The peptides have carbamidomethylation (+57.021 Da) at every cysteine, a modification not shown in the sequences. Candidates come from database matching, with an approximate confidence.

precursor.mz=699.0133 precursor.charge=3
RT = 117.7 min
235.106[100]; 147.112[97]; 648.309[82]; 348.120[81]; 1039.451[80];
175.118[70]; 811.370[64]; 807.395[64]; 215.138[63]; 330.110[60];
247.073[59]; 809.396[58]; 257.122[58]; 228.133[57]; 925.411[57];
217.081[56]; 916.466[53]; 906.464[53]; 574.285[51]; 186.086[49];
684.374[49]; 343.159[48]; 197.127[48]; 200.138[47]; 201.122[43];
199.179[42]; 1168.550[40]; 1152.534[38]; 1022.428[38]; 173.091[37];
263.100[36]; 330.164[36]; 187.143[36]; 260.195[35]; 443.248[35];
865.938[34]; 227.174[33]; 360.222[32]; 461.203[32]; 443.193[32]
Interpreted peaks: 147.112 (y(1)) | 186.086 (GQ internal) | 187.143 (TL-28 internal) | 197.127 (TL-18 internal) | 199.179 (LL-28 internal) | 200.138 (IN-28 internal) | 215.138 (TL internal) | 217.081 (DT internal) | 227.174 (LL internal) | 228.133 (IN internal) | 247.073 (b(2)) | 257.122 (AGQ internal) | 330.110 (b(3)-18) | 330.164 (DTL internal) | 348.120 (b(3)) | 360.222 (y(3)) | 443.193 (b(4)-18) | 443.248 (DTLL internal) | 461.203 (b(4)) | 574.285 (b(5)) | 648.309 (y(5)) | 809.396 (y(14)-17^2) | 811.370 (y(6)) | 865.938 (y(15)-17^2) | 916.466 (y(16)-17^2) | 925.411 (y(7)) | 1022.428 (y(8)-17) | 1039.451 (y(8)) | 1152.534 (y(9))
Candidate peptides:
1. MDTLLIAGQINNYCQNVK: high, 99%
Mods: only the fixed ones; Monoisotopic mass: 2094.0238 Da; Error: -2.7 ppm; Matched intensity: 72%; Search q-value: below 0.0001; Source protein: Eukaryotic translation initiation factor 3 subunit H (EIF3H, A0A671X6M8); Protein positions: 310-327; Species: Sparus aurata; Measured neutral mass: 2094.018 Da

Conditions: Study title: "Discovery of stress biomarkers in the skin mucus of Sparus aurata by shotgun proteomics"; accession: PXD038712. The sample originates from Sparus aurata. The sample: material: skin mucus; treatment: repeated net-handling. Enzyme: trypsin. Measurements were performed with Q Exactive as the instrument.